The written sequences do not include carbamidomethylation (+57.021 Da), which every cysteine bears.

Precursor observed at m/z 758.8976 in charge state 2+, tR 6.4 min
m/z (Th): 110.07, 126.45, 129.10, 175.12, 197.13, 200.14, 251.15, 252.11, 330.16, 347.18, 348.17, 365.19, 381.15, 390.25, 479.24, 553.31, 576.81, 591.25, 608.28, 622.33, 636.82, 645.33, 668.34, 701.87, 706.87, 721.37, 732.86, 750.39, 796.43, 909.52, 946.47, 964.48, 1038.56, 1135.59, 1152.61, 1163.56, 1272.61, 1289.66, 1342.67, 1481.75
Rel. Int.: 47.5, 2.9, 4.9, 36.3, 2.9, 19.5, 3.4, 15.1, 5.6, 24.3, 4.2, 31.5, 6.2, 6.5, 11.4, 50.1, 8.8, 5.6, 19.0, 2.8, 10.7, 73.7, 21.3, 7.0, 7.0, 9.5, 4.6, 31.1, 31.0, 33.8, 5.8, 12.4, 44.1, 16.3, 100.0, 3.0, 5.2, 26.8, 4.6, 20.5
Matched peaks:
- y9, 1152.61
- y10++, 645.33
- y4, 553.31
- y8, 1038.56
- y1, 175.12
- y7, 909.52
- b3, 365.19
- precursor-NH3++, 750.39
- y6, 796.43
- y10, 1289.66
- b3-H2O, 347.18
- y5, 668.34
- a2, 200.14
- b5, 608.28
- HN internal, 252.11
- b8, 964.48
- b4, 479.24
- y10-NH3++, 636.82
- b6, 721.37
- y9++, 576.81
- y11++, 701.87
- y3, 390.25
- HNE internal, 381.15
- b5-NH3, 591.25
- b11, 1342.67
- b3-NH3, 348.17
- LH internal, 251.15
Proposed sequence: NLHNEIKDYSKR, almost certain
Mods: none; Elemental formula: C65H105N21O21; Theoretical neutral mass: 1515.7794 Da; Error: +0.8 ppm; Backbone bonds with an ion: 10 of 11; Source protein: PH domain-containing protein (SMACR_06313, A0A8S9A2Y7); Protein's organism: Sordaria macrospora

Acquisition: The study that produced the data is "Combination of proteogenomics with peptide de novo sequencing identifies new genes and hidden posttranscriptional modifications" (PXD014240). The biological source of the sample is Sordaria macrospora. Experimental condition: strain: R19027 (wild type); genotype: wild type; genome: PRJNA391581; material: mycelium; time: 7 days; medium: BMM liquid medium; method: trypsin digestion, pH 8. The peptides result from digestion with trypsin.